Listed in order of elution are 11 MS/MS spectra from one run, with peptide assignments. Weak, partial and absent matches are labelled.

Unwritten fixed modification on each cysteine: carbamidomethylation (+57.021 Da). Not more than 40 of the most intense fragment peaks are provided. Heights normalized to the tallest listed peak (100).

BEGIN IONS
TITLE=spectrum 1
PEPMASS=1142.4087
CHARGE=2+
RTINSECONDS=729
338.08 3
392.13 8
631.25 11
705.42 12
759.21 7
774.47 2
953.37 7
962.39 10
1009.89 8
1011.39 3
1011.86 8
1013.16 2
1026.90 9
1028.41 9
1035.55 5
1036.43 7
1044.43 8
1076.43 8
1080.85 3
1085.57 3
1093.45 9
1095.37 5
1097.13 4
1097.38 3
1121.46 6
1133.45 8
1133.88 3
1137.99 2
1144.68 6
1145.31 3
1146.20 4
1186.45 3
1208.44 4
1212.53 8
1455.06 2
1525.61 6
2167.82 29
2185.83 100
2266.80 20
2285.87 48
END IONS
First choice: KPAQEETEETS(ph)SQES(ph)AEED, 0.35 or KPAQEETEET(ph)SSQES(ph)AEED, 0.25 or KPAQEET(ph)EETSSQES(ph)AEED, 0.20 or KPAQEETEETSS(ph)QES(ph)AEED, 0.10
Same sequence; the site is what is uncertain.
Taxon: Homo sapiens
Identified fragments (top candidate):
392.13 → y3
759.21 → y6
1525.61 → b13
1212.53 → b11-H3PO4
962.39 → b17-H3PO4++
1026.90 → b18-H3PO4++
1133.88 → parent-NH3++

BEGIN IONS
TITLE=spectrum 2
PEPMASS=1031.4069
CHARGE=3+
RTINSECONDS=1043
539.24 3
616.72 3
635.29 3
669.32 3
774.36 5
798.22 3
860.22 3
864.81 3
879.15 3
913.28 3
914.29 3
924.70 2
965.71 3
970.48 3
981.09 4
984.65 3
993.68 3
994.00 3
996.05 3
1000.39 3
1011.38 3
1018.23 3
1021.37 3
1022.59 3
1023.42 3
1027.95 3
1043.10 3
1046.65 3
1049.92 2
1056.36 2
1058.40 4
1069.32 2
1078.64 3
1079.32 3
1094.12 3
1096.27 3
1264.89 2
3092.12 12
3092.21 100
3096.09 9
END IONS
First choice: SGGNSYGSGGASYNPGSHGGY(ph)GGGSGGGSSYQGK, 0.15 or SGGNSY(ph)GSGGASYNPGSHGGYGGGSGGGSSYQGK, 0.10 or SGGNSYGSGGASYNPGSHGGYGGGS(ph)GGGSSYQGK, 0.10 or SGGNSYGSGGASY(ph)NPGSHGGYGGGSGGGSSYQGK, 0.10
Same sequence; the site is what is uncertain.
Identified fragments (top candidate):
669.32 → y6
3092.21 → parent

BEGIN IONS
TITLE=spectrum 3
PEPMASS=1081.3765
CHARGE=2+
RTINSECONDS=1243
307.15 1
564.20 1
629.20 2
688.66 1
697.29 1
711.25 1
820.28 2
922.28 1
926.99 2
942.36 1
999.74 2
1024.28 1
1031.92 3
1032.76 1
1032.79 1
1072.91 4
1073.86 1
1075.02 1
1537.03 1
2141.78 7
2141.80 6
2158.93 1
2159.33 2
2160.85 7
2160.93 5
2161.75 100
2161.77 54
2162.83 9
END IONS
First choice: GGHM(ox)DDGGY(ph)SMNFNM(ox)SSSR, 0.30 or GGHM(ox)DDGGYS(ph)MNFNM(ox)SSSR, 0.20
Same sequence; the site is what is uncertain.
Identified fragments (top candidate):
697.29 → y6
629.20 → b6
2161.75 → parent

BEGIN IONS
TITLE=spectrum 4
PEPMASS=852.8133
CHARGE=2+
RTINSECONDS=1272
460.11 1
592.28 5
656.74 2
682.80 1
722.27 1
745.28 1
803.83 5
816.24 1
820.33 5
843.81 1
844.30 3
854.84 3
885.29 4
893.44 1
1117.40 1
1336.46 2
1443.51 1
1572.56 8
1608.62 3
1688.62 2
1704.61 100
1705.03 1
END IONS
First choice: GSSHS(ph)PDHPGCLMEN, 0.85
Calculated mass: 1703.6069 Da
Taxon: Homo sapiens
Order not shown by the fragments: G1-H4, S5-H8, P9-L12
Identified fragments:
820.33 → y7
1336.46 → y11
885.29 → b8
656.74 → b12++
1443.51 → b13
722.27 → b13++
1572.56 → b14
803.83 → parent-H3PO4++
843.81 → parent-H2O++
844.30 → parent-NH3++
1704.61 → parent

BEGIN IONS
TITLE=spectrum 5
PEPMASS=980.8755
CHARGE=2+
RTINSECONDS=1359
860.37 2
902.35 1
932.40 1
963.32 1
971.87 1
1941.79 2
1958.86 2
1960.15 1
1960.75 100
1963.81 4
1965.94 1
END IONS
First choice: YLEHGEY(ph)EGNLY(ph)GTR, 0.40 or YLEHGEY(ph)EGNLYGT(ph)R, 0.10
Same sequence; the site is what is uncertain.
Identified fragments (top candidate):
860.37 → y7
971.87 → parent-H2O++
1960.75 → parent

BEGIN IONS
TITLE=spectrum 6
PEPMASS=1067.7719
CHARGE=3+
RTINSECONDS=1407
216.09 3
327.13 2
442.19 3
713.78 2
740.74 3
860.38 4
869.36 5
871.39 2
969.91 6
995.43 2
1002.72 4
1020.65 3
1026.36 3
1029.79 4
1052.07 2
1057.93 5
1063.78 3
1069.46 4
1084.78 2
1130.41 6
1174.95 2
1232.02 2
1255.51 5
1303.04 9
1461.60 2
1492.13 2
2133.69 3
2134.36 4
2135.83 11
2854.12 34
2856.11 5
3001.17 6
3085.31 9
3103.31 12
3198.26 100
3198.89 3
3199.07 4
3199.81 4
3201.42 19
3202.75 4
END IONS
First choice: SLAASS(ph)PPPCSQPSQCPEEKPQESS(ph)PMK, 0.20 or S(ph)LAASSPPPCSQPSQCPEEKPQESS(ph)PMK, 0.15 or SLAAS(ph)SPPPCSQPSQCPEEKPQESS(ph)PMK, 0.05 or SLAASS(ph)PPPCSQPSQCPEEKPQES(ph)SPMK, 0.05
Same sequence; the site is what is uncertain.
Identified fragments (top candidate):
969.91 → y16++
1303.04 → y22++
3001.17 → y26
869.36 → y14-NH3++

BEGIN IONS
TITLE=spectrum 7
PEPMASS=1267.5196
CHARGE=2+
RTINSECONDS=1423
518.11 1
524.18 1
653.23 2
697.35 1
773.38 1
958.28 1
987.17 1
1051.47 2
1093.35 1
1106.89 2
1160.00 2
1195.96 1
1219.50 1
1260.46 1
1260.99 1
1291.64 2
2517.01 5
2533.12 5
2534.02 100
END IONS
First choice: QSYCNY(ph)NTGGQLEGNAATSYQK, 0.45 or QSY(ph)CNYNTGGQLEGNAATSYQK, 0.05
Same sequence; the site is what is uncertain.
Identified fragments (top candidate):
697.35 → y6
1160.00 → y20++
653.23 → b5
1051.47 → y10-NH3
1291.64 → y12-H2O
1093.35 → b8-H2O
2534.02 → parent

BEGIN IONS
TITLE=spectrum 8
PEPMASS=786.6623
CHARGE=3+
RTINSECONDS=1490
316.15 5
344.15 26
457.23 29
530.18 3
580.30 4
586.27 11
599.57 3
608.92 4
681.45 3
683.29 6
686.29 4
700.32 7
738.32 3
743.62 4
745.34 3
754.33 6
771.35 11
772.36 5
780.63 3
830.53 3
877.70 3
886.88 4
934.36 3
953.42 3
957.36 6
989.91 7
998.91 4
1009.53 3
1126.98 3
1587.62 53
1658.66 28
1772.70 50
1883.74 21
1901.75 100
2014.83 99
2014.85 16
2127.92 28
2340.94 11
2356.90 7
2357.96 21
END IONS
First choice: DDIIENAPTTHTEEY(ph)SGEEK, 0.85
Calculated mass: 2356.9584 Da
Taxon: Homo sapiens
Order not shown by the fragments: P8-K20
Identified fragments:
1587.62 → y13
1658.66 → y14
1772.70 → y15
1901.75 → y16
2014.83 → y17
2127.92 → y18
344.15 → b3
457.23 → b4
586.27 → b5
700.32 → b6
771.35 → b7
1883.74 → y16-H2O
998.91 → y17-H2O++
683.29 → b6-NH3
754.33 → b7-NH3
316.15 → a3
2357.96 → parent

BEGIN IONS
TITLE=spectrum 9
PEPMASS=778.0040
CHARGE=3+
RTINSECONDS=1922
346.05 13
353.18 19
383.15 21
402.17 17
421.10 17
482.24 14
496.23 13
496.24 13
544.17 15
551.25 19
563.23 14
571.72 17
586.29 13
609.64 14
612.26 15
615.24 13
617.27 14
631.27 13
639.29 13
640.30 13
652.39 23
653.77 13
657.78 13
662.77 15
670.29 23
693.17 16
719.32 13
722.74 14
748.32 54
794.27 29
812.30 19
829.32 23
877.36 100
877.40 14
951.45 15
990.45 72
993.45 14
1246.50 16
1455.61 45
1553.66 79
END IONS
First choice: QQIESY(ph)PTDSILEDQSDQR, 0.85
Calculated mass: 2330.9904 Da
Taxon: Homo sapiens
Order not shown by the fragments: Q1-S5, P7-I11, D14-R19
Identified fragments:
748.32 → y6
877.36 → y7
990.45 → y8
586.29 → b5
829.32 → b6
353.18 → b3-NH3
812.30 → b6-NH3

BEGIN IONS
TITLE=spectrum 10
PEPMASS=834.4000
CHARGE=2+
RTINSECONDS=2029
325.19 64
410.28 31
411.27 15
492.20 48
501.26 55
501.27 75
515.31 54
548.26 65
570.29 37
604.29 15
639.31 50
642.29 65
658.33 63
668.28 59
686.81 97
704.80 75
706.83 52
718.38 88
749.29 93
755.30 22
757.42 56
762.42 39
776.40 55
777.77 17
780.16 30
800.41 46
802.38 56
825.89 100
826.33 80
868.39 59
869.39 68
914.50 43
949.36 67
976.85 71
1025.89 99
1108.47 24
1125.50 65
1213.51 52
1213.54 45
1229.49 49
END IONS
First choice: GVVSLSQELSS(ph)PEQK, 0.80 or GVVSLSQELS(ph)SPEQK, 0.10
Same sequence; the site is what is uncertain.
Taxon: Homo sapiens
Identified fragments (top candidate):
501.26 → y4
668.28 → y5
755.30 → y6
868.39 → y7
1125.50 → y9
706.83 → y12++
800.41 → b8
570.29 → y5-H3PO4
1108.47 → y9-NH3
325.19 → b4-H2O
825.89 → parent-NH3++

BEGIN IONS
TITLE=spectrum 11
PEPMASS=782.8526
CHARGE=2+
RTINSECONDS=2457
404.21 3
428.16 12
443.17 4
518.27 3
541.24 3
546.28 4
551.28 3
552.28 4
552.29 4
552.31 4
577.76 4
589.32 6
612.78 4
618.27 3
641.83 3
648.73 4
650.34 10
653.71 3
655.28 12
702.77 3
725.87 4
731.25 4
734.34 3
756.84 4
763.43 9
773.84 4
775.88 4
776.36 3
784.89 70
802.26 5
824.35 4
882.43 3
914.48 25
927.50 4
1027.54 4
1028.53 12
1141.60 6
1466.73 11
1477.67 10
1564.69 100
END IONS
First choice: SPAS(ph)DTYIVFGEAK, 0.75 or S(ph)PASDTYIVFGEAK, 0.10 or SPASDTY(ph)IVFGEAK, 0.05
Same sequence; the site is what is uncertain.
Taxon: Homo sapiens
Identified fragments (top candidate):
404.21 → y4
551.28 → y5
650.34 → y6
763.43 → y7
1027.54 → y9
655.28 → y11++
1477.67 → y13
802.26 → b7
641.83 → y12-H3PO4++
773.84 → parent-H2O++
1564.69 → parent

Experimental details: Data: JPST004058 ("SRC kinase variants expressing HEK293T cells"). The sample analysed here came from Homo sapiens. Digested with trypsin.